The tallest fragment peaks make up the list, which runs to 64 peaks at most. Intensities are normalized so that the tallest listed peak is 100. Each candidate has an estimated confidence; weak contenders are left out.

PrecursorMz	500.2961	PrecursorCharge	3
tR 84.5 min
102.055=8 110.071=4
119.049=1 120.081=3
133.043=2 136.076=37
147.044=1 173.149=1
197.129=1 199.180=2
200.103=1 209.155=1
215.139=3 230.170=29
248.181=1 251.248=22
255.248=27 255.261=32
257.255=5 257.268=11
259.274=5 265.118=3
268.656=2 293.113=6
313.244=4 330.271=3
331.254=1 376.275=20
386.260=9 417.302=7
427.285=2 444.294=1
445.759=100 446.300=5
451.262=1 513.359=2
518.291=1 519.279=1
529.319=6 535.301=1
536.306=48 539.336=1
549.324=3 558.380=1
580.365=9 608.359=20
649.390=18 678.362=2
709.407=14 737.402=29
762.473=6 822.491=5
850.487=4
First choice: SK(+229.16)YELLC(+57.02)K(+229.16) - 99%
Modified residues: a TMT 6/10/11-plex tag on K2, carbamidomethylation on C7 and a TMT 6/10/11-plex tag on K8
Precursor mass error: +2.3 ppm
Explained intensity: 49%
Cleavages seen: 5 of 7
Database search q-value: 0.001
Species: Cyprinodon variegatus
Precursor neutral mass: 1497.866 Da
Peak labels: 536.306 -> y2, 136.076 -> immonium Y, 737.402 -> b4, 230.170 -> intact tag, 608.359 -> b3, 376.275 -> y1, 649.390 -> y3, 709.407 -> a4, 580.365 -> a3, 102.055 -> immonium E, 417.302 -> a2, 762.473 -> y4, 822.491 -> a5, 850.487 -> b5, 427.285 -> b2-H2O, 268.656 -> y2++, 133.043 -> immonium C(cam), 519.279 -> y2-NH3

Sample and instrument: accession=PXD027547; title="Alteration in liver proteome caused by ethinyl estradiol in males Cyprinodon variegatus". Organism: Cyprinodon variegatus. Experimental condition: run type: fraction series; material: liver; sex: male; TMT mix: 5 ethinyl estradiol 100 ng/L pools and 5 solvent control (DMSO) pools; time: 7 days exposure. The proteins underwent trypsin digestion. MS used: LTQ Orbitrap Elite.